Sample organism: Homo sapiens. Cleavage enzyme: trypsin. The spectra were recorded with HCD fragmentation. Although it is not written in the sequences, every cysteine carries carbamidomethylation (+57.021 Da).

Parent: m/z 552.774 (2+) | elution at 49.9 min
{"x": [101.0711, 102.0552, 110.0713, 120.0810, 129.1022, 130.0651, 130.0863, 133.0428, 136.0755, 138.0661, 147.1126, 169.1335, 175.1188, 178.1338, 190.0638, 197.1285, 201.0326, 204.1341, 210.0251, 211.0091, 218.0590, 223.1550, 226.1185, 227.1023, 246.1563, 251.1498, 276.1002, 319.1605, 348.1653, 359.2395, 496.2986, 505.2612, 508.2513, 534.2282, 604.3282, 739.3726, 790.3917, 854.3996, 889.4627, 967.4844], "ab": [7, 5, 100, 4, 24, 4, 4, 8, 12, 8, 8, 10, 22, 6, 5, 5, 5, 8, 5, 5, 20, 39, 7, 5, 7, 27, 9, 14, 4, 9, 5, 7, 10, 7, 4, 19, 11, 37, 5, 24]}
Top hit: HLDSSYNLR
Match confidence: near certain, 99%
Backbone bonds with an ion: 4 of 8
From protein: Protocadherin Fat 2 (FAT2, Q9NYQ8)
Protein positions: 2445-2453
Species: Homo sapiens
Measured neutral mass: 1103.533 Da
Residues the ladder does not order: S4-L8
Fragment ions: [(175.1188, "y1+"), (739.3726, "y6+"), (854.3996, "y7+"), (967.4844, "y8+"), (251.1498, "b2+"), (348.1653, "b3-H2O+"), (223.1550, "a2+"), (110.0713, "imm H"), (136.0755, "imm Y")]